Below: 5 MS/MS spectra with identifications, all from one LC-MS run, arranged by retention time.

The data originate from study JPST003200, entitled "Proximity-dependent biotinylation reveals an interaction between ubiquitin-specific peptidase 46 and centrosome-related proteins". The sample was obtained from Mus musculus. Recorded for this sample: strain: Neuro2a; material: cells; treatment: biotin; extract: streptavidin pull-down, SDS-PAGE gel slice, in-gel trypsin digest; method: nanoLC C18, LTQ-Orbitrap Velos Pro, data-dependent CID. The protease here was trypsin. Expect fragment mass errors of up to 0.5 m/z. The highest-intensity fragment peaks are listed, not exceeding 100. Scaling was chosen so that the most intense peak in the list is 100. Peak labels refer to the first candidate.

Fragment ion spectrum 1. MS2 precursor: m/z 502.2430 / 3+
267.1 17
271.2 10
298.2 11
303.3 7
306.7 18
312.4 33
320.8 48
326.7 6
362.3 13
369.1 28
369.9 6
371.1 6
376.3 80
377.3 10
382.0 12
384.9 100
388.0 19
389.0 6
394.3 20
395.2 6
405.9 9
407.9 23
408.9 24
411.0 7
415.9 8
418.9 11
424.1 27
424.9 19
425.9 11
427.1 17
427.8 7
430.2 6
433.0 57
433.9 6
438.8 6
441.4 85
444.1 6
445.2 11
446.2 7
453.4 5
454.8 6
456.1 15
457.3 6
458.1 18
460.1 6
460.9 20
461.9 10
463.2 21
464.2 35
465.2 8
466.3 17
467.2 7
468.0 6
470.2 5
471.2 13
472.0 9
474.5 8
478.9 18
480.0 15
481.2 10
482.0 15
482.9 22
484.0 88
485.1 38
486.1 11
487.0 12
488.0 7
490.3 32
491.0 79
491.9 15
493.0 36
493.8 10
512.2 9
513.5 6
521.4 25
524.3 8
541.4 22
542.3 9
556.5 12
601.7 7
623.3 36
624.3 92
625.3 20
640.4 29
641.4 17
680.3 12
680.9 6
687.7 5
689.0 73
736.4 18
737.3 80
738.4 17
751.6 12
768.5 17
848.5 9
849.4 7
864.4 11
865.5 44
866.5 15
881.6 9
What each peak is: {"b5^2": 271.2, "b6^2": 320.8, "b7^2": 384.9, "b4": 394.3, "b4 iso1": 395.2, "b8^2": 441.4, "y3": 464.2, "y3 iso1": 465.2, "y7^2": 482.9, "b9^2": 521.4, "b5-17": 524.3, "b5": 541.4, "b5 iso1": 542.3, "y8^2": 556.5, "y4": 624.3, "y4 iso1": 625.3, "b6": 640.4, "y11^2": 689.0, "y5": 737.3, "y5 iso1": 738.4, "b7": 768.5, "y6": 865.5, "y6 iso1": 866.5, "b8": 881.6}
Peptide: KGAHFVQLC[+57.0215]C[+57.0215]Q[+0.9840]R (probable)

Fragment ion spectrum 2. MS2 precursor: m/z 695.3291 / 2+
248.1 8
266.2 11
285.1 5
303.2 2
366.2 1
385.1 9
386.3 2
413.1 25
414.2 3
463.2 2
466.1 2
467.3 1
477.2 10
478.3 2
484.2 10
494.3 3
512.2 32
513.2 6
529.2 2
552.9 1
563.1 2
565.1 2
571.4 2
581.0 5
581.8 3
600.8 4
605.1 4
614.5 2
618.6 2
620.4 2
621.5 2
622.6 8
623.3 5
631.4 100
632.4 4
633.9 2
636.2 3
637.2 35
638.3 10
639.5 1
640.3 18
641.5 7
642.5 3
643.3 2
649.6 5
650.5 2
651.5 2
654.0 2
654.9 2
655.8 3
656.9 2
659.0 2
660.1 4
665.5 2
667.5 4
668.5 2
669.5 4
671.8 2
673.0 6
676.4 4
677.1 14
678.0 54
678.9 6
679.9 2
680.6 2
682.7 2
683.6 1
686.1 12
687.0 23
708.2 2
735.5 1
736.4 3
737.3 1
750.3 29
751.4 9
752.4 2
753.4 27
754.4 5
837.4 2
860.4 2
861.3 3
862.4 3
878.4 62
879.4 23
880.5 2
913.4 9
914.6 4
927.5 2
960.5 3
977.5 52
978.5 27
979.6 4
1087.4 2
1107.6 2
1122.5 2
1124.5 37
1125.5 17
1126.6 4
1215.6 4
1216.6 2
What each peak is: {"b3-18": 248.1, "b3": 266.2, "y2-18": 285.1, "y2": 303.2, "a4": 385.1, "b4": 413.1, "b4 iso1": 414.2, "y3": 477.2, "y3 iso1": 478.3, "a5": 484.2, "b5-18": 494.3, "b5": 512.2, "b5 iso1": 513.2, "b6-17": 623.3, "y9^2": 631.4, "y4": 637.2, "y4 iso1": 638.3, "b6": 640.3, "b6 iso1": 641.5, "precursor-18^2": 686.1, "b7-17": 736.4, "b7-17 iso1": 737.3, "y5": 750.3, "y5 iso1": 751.4, "b7": 753.4, "b7 iso1": 754.4, "y6-17": 861.3, "y6": 878.4, "y6 iso1": 879.4, "b8": 913.4, "b8 iso1": 914.6, "y7-17": 960.5, "y7": 977.5, "y7 iso1": 978.5, "b9": 1087.4, "y8": 1124.5, "y8 iso1": 1125.5, "b10": 1215.6, "b10 iso1": 1216.6}
Peptide: GAHFVQLC[+57.0215]C[+71.0371]QR (probable)

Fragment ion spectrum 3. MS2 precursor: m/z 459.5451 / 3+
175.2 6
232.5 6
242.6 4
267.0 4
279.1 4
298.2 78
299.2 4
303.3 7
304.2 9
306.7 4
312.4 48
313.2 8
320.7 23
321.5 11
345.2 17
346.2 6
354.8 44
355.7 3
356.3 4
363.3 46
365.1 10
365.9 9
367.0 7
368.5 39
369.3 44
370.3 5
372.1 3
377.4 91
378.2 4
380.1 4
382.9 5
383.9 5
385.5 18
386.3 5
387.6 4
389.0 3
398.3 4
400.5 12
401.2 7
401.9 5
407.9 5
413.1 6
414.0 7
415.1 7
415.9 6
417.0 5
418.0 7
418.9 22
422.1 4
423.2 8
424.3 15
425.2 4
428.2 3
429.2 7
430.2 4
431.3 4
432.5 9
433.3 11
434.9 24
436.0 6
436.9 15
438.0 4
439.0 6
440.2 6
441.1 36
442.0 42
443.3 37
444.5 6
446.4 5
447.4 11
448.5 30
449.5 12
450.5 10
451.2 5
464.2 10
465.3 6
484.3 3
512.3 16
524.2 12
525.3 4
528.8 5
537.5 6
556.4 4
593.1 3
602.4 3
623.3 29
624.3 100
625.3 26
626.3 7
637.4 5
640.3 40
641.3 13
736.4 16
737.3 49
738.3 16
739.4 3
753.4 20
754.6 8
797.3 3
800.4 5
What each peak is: {"y1": 175.2, "y2": 304.2, "b6^2": 320.7, "y5^2": 369.3, "b7^2": 377.4, "y6^2": 433.3, "y3": 464.2, "b5": 512.3, "y4": 624.3, "y4 iso1": 625.3, "b6": 640.3, "b6 iso1": 641.3, "b7-17": 736.4, "y5": 737.3, "y5 iso1": 738.3, "b7": 753.4, "b7 iso1": 754.6}
Peptide: GAHFVQLC[+57.0215]C[+57.0215]Q[+0.9840]R (confident)

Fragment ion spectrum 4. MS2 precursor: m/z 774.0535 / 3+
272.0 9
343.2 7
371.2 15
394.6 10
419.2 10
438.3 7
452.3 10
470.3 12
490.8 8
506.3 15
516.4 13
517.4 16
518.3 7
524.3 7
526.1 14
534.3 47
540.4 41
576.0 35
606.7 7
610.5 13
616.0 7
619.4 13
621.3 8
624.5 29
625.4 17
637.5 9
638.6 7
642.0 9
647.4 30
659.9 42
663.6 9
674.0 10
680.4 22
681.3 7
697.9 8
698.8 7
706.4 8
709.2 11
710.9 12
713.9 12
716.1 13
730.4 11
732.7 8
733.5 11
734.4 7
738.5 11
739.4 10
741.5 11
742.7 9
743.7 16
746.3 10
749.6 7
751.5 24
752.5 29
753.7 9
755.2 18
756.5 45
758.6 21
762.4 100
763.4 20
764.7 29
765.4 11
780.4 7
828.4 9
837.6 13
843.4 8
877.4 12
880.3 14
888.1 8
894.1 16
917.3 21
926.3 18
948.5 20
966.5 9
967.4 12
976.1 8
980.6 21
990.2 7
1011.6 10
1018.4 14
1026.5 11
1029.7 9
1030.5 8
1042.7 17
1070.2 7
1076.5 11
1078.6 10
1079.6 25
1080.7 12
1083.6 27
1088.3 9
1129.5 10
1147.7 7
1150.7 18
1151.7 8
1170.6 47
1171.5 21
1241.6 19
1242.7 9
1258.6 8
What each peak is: {"b4": 371.2, "y8^2": 438.3, "b5-18": 452.3, "b5": 470.3, "y5": 534.3, "b11^2": 540.4, "b12^2": 576.0, "b13-18^2": 610.5, "b13^2": 619.4, "y12^2": 621.3, "y6": 647.4, "y7": 762.4, "y7 iso1": 763.4, "b17^2": 837.6, "b18^2": 894.1, "b10": 980.6, "y9": 1026.5, "b11": 1079.6, "b11 iso1": 1080.7, "y10": 1083.6, "b12": 1150.7, "b12 iso1": 1151.7, "y11": 1170.6, "y11 iso1": 1171.5, "y12": 1241.6, "y12 iso1": 1242.7}
Peptide: TVGIVGNQPNVASGC[+47.9847]LDINSSVK (probable)

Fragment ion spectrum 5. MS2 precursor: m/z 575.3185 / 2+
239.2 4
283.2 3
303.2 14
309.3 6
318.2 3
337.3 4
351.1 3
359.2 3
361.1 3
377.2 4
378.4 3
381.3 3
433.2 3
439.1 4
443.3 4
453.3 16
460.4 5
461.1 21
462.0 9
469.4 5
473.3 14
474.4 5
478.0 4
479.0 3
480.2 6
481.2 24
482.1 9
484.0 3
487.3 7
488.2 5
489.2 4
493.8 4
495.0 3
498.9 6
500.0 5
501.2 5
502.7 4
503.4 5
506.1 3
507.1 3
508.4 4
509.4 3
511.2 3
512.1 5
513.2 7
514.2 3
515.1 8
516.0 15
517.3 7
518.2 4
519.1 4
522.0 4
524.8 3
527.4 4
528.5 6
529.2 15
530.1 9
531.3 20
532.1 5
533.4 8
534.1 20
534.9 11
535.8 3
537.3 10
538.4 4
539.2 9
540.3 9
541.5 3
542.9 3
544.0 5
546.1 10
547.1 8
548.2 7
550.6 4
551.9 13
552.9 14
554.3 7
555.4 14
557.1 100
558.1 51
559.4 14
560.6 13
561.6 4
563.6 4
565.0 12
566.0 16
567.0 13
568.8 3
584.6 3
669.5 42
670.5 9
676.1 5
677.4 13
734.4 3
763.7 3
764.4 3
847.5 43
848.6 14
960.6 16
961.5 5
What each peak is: {"y3": 303.2, "b3": 318.2, "a4": 453.3, "y5": 473.3, "y5 iso1": 474.4, "b4": 481.2, "b4 iso1": 482.1, "y6-17": 555.4, "y7": 669.5, "y7 iso1": 670.5, "b6": 677.4, "b7": 734.4, "b8": 847.5, "b8 iso1": 848.6, "b9": 960.6, "b9 iso1": 961.5}
Peptide: IFGYPVGIIGN (probable)